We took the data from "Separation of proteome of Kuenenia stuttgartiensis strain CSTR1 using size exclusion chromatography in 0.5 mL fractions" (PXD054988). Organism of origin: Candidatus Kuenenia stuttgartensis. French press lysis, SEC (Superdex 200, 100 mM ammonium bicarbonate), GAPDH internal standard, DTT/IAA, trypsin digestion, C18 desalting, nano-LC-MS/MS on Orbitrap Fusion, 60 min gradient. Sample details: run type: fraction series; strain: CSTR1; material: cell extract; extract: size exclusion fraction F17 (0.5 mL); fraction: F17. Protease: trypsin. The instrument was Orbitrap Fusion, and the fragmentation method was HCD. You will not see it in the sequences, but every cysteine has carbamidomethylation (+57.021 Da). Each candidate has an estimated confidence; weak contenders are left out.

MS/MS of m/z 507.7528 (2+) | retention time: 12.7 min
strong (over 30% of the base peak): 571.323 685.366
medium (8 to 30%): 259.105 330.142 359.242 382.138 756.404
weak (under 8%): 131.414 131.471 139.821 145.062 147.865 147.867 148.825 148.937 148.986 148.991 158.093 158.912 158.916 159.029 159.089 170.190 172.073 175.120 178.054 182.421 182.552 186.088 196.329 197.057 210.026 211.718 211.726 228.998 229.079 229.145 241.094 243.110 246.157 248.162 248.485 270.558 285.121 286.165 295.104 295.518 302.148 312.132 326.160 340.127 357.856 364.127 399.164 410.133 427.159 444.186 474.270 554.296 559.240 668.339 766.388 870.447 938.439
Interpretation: SGNANPDLAR
Match probability: 0.99
Modifications: none | Calculated monoisotopic mass: 1013.4890 Da | Explained intensity: 68% | Cleavages seen: 8 of 9 | Specificity: one end was not made by the enzyme | Order not fixed by the main ion series: S1-G2
What each peak is: b2+ at 145.062 | y1-NH3+ at 158.093 | int(GN) at 172.073 | y1+ at 175.120 | int(NA) at 186.088 | b3-H2O+ at 241.094 | int(GNA) at 243.110 | y2+ at 246.157 | b3+ at 259.105 | y5++ at 286.165 | a4+ at 302.148 | b4-H2O+ at 312.132 | b4+ at 330.142 | y3+ at 359.242 | b5-NH3+ at 427.159 | b5+ at 444.186 | y4+ at 474.270 | y5-NH3+ at 554.296 | y5+ at 571.323 | y6-NH3+ at 668.339 | y6+ at 685.366 | y7+ at 756.404 | y8+ at 870.447